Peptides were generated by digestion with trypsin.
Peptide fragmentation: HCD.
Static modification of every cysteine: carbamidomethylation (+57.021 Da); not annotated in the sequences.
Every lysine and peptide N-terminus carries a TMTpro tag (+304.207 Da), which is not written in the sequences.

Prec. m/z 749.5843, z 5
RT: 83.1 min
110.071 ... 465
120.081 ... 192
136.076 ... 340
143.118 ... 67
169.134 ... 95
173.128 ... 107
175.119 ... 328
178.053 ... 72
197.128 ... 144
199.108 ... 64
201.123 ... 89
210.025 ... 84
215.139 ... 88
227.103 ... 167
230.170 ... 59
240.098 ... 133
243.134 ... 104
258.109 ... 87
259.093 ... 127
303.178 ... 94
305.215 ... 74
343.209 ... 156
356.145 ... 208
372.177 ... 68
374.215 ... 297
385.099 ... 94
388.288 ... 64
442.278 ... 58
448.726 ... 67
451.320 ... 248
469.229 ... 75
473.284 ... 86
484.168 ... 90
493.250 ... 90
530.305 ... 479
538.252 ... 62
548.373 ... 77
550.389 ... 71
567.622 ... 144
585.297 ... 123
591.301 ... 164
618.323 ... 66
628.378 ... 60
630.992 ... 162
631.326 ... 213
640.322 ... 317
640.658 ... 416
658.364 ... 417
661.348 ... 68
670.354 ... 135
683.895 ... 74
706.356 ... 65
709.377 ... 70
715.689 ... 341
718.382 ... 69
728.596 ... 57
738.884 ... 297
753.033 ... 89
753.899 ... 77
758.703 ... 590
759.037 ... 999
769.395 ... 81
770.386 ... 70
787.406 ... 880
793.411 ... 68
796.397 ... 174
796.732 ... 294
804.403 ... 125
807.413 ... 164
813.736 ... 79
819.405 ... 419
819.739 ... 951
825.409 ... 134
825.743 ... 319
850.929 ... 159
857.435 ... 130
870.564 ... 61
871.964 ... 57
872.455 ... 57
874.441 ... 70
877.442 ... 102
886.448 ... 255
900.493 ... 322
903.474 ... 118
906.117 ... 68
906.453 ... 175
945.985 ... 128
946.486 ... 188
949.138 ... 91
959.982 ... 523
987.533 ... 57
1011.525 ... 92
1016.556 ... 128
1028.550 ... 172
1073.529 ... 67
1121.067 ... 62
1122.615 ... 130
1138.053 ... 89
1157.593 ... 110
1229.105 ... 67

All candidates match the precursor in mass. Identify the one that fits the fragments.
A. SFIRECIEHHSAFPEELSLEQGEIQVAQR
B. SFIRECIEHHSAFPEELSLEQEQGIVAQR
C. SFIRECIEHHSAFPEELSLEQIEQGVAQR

Choice C, SFIRECIEHHSAFPEELSLEQIEQGVAQR. b and y ions that find a matching peak: 21 for A, 21 for B and 24 for C.

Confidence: 99%
Annotated peaks: 110.071 -> imm(H), 120.081 -> imm(F), 173.128 -> int. LS-CO, 175.119 -> y1, 199.108 -> int. PE-CO, 201.123 -> int. LS, 215.139 -> int. IE-CO, 227.103 -> int. PE, 240.098 -> int. EQ-H2O, 243.134 -> int. IE, 258.109 -> int. EQ, 259.093 -> int. EE, 303.178 -> y2, 305.215 -> tag ion, 356.145 -> int. PEE, 372.177 -> int. EEL, 374.215 -> y3, 469.229 -> int. PEEL, 473.284 -> y4, 530.305 -> y5, 567.622 -> b11^3, 591.301 -> b12^3, 640.322 -> b13^3, 640.658 -> b13^3 iso1, 658.364 -> y6, 661.348 -> b8-H2O^2, 670.354 -> b8^2, 715.689 -> b15^3, 738.884 -> b9^2, 758.703 -> b16^3, 759.037 -> b16^3 iso1, 769.395 -> y7-H2O, 770.386 -> y7-NH3, 787.406 -> y7, 796.397 -> b17^3, 796.732 -> b17^3 iso1, 807.413 -> b10^2, 825.409 -> b18^3, 825.743 -> b18^3 iso1, 850.929 -> b11^2, 877.442 -> b12-H2O^2, 886.448 -> b12^2, 900.493 -> y8, 906.117 -> b20^3, 906.453 -> b20^3 iso1, 959.982 -> b13^2, 1011.525 -> y9-NH3, 1028.550 -> y9, 1157.593 -> y10, 1229.105 -> b18-NH3^2